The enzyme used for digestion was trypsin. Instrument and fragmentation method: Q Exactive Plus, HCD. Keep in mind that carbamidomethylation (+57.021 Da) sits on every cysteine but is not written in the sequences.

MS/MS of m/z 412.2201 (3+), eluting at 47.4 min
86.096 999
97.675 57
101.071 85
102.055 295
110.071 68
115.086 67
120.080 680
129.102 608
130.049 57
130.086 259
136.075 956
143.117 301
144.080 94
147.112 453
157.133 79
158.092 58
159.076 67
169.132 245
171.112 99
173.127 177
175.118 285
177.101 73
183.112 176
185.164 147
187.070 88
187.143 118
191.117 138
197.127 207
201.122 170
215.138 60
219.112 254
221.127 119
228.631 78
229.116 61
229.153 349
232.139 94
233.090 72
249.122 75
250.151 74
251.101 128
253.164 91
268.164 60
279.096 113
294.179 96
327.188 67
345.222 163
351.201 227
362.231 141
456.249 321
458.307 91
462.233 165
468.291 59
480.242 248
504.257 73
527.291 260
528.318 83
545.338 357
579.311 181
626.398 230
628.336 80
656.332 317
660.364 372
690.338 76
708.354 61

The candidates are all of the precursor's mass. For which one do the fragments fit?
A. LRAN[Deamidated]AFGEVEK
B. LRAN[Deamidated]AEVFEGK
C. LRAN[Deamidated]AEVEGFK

Choice C, LRAN[Deamidated]AEVEGFK. b and y ions that find a matching peak: 7 for A, 8 for B and 10 for C.

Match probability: 0.95
What each peak is: Imm-L/I = 86.096, Imm-F = 120.080, y(1)-H2O = 129.102, y(1) = 147.112, b(4) = 456.249, b(6) = 656.332, Imm-E = 102.055, b(5) = 527.291, y(1)-NH3 = 130.086, y(4) = 480.242, y(3) = 351.201, y(5) = 579.311, y(4)-H2O = 462.233, y(2) = 294.179, b(2)-NH3 = 253.164, a(6) = 628.336, b(4)++ = 228.631, y(6)-H2O = 690.338, y(6) = 708.354